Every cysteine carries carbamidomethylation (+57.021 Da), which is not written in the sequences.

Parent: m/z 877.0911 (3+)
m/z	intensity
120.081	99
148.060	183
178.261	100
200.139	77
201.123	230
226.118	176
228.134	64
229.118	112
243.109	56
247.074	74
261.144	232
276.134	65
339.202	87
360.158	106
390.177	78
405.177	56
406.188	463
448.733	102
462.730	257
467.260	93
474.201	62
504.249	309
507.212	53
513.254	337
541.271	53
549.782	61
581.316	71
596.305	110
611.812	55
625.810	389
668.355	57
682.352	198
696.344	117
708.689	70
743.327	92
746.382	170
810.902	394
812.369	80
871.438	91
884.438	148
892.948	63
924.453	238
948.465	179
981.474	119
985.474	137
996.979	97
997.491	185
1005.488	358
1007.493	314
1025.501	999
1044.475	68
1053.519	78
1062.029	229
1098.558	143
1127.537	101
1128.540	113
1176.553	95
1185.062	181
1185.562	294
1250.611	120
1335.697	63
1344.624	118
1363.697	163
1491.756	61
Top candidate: RTVSHDDLTPQIQEFQNLMDLE, probability 0.99
PTMs: none | Elemental formula: C112H177N31O40S | Monoisotopic mass: 2628.2490 Da | Precursor error: +0.9 ppm | Intensity explained: 82% | Species: Saccharomyces cerevisiae | Measured neutral mass: 2628.251 Da | Peptide ends: one end was not made by the enzyme | Residues whose order the peaks leave open: R1-H5, P10-Q11, M19-D20
Fragment annotation:
120.081	99	Imm-F
148.060	183	y1+
178.261	100	unknown
200.139	77	int NL-CO
201.123	230	int TV
226.118	176	int PQ
228.134	64	int NL
229.118	112	int DL
243.109	56	int QN
247.074	74	int MD
261.144	232	y2+
276.134	65	int FQ
339.202	87	int PQI
360.158	106	int LMD
390.177	78	int FQN
405.177	56	int QEF
406.188	463	b7++
448.733	102	unknown
462.730	257	b8++
467.260	93	int PQIQ
474.201	62	int NLMD
504.249	309	b9-H2O++
507.212	53	y4+
513.254	337	b9++
541.271	53	unknown
549.782	61	unknown
581.316	71	b5+
596.305	110	int PQIQE
611.812	55	unknown
625.810	389	b11++
668.355	57	unknown
682.352	198	b12++
696.344	117	b6+
708.689	70	unknown
743.327	92	unknown
746.382	170	b13++
810.902	394	b14++
812.369	80	unknown
871.438	91	unknown
884.438	148	b15++
892.948	63	unknown
924.453	238	b8+
948.465	179	b16++
981.474	119	unknown
985.474	137	unknown
996.979	97	b17-NH3++
997.491	185	unknown
1005.488	358	b17++
1007.493	314	b9-H2O+
1025.501	999	b9+
1044.475	68	unknown
1053.519	78	b18-NH3++
1062.029	229	b18++
1098.558	143	unknown
1127.537	101	unknown
1128.540	113	unknown
1176.553	95	b20-NH3++
1185.062	181	b20++
1185.562	294	b20++ M+1
1250.611	120	b11+
1335.697	63	a12+
1344.624	118	unknown
1363.697	163	b12+
1491.756	61	b13+

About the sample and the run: The sample under study is from Saccharomyces cerevisiae. Experimental condition: material: recombinant full-length Sgo1 with condensin holo-complex; treatment: BS3 crosslinking; extract: gel band, GluC then trypsin digest. Protease: trypsin. The instrument used was Orbitrap Fusion Lumos.